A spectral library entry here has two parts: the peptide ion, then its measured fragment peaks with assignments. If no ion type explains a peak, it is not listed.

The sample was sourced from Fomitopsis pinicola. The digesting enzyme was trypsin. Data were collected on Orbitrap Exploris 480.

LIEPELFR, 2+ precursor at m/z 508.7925
120.0805/156 imm(F)
175.1199/218 y1
199.1809/999 a2
209.0899/74 int. EP-H2O
227.1010/89 int. EP
227.1750/395 b2
322.1872/115 y2
331.1852/131 y5 2+
435.2682/135 y3
564.3201/90 y4
661.3661/896 y5
772.3931/124 y6-H2O
790.4095/572 y6
903.4794/86 y7
P(correct): 0.99

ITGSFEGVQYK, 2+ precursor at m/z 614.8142
120.0807/115 imm(F)
129.1025/333 y1-H2O
136.0761/124 imm(Y)
147.1125/127 y1
187.1442/999 a2
197.1299/79 b2-H2O
215.1398/330 b2
438.2398/125 y3
594.3251/158 y5
723.3720/106 y6
870.4370/140 y7
1014.4865/263 y9
1115.5361/88 y10
P(correct): 0.99

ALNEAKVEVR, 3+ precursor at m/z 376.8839
157.1334/999 a2
158.0934/164 y1-NH3
175.1191/533 y1
185.1275/250 b2
274.1877/458 y2
351.2197/188 y6 2+
403.2293/234 y3
472.7646/237 y8 2+
502.2977/507 y4
630.3932/294 y5
701.4308/395 y6
P(correct): 0.99

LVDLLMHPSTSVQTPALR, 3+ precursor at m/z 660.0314
175.1195/88 y1
185.0928/47 int. PS
185.1648/826 a2
201.1230/51 int. DL-CO
213.1604/213 b2
227.1762/41 int. LL
229.1187/140 int. DL
235.1186/57 int. HP
241.1109/62 int. MH-CO
269.1077/121 int. MH
328.1857/150 b3
342.2018/196 int. DLL
382.1903/62 int. LMH
456.2905/191 y4
473.2460/35 int. DLLM
557.3425/110 y5
578.8193/38 y11 2+
638.3461/142 b12-H2O 2+
647.3481/92 b12 2+
685.4031/169 b6
769.4105/43 y14 2+
784.4758/39 y7
871.4916/66 y8
874.9666/73 y16-NH3 2+
883.4733/157 y16 2+
932.9938/45 y17 2+
933.5018/82 y17 2+ M+1
972.5587/69 y9
1059.5856/75 y10
1138.6278/54 y11-H2O
1139.5985/62 y11-NH3
1156.6326/999 y11
1293.6880/132 b12
P(correct): 0.99

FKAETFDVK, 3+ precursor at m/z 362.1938
120.0808/999 imm(F)
129.1023/330 y1-H2O
130.0861/161 y1-NH3
147.1129/285 y1
246.1815/299 y2
254.6433/25 y4 2+
276.1723/32 b2
508.2743/51 y4
577.2964/32 b5
609.3306/28 y5
P(correct): 0.99